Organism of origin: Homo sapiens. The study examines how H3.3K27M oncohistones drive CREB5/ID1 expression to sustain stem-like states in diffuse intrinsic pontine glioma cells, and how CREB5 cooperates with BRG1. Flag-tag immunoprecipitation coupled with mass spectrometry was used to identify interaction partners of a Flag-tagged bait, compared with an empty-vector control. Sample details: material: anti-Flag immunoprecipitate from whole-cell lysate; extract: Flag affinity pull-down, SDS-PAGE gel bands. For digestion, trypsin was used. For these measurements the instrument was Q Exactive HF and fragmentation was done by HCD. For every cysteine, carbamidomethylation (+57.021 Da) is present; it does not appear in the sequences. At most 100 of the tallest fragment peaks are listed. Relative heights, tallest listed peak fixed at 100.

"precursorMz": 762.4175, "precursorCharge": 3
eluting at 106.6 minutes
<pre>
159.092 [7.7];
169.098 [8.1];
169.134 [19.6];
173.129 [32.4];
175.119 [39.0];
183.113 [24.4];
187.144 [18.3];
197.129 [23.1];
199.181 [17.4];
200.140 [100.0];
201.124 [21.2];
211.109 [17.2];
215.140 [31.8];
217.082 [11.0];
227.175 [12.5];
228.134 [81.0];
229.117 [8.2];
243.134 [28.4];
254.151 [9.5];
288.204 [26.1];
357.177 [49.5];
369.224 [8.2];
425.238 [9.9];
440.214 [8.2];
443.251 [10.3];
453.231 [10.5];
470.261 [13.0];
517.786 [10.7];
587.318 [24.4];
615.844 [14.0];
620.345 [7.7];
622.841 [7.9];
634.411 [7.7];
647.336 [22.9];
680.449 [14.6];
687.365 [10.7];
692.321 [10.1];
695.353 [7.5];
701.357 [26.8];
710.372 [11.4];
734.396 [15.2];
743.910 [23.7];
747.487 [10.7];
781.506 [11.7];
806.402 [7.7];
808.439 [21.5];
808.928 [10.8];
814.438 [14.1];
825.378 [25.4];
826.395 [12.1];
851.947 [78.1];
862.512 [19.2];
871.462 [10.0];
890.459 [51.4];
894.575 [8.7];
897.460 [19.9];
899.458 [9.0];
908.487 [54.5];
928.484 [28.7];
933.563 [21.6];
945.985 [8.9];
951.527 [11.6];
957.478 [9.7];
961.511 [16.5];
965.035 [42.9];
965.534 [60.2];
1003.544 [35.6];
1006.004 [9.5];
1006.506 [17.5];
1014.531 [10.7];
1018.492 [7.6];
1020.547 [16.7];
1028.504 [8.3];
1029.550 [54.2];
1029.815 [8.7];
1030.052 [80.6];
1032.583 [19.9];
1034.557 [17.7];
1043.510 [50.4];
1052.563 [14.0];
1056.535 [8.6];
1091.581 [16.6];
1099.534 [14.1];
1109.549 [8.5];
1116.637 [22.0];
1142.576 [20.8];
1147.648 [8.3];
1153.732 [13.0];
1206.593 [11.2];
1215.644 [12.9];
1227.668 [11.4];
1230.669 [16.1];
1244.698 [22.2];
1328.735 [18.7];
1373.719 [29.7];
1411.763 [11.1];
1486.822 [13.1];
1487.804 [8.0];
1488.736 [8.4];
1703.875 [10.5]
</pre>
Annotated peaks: a2 = 200.140; b2 = 228.134; y17++ 13C = 1030.052; y14++ = 851.947; y16++ 13C = 965.534; y15++ = 908.487; y17++ = 1029.550; y7 = 890.459; b3 = 357.177; y16++ = 965.035; y1 = 175.119; y8 = 1003.544; int LS-CO = 173.129; int LE-CO = 215.140; y11 = 1373.719; int LE = 243.134; y2 = 288.204; int LS-H2O = 183.113; y12++ = 743.910; y5 = 647.336; y10 = 1244.698; y9 = 1116.637; y13++ = 808.439; int LS = 201.124; int LL-CO = 199.181; b2-NH3 = 211.109; y17-H2O++ = 1020.547; y12 = 1486.822; b4 = 470.261; int LL = 227.175; y10-NH3 = 1227.668; int SE = 217.082; y11++ = 687.365; b4-NH3 = 453.231; int ELLS = 443.251; y10++ = 622.841
Putative peptide: NLELLSEIEQLIKDTEELR - 99%
Modified residues: none | Molecular formula: C99H169N25O36 | Share of listed intensity explained: 57% | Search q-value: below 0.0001 | Protein match: Serine/threonine-protein kinase MRCK alpha (CDC42BPA, Q5VT25) | Protein positions: 921-939 | Organism: Homo sapiens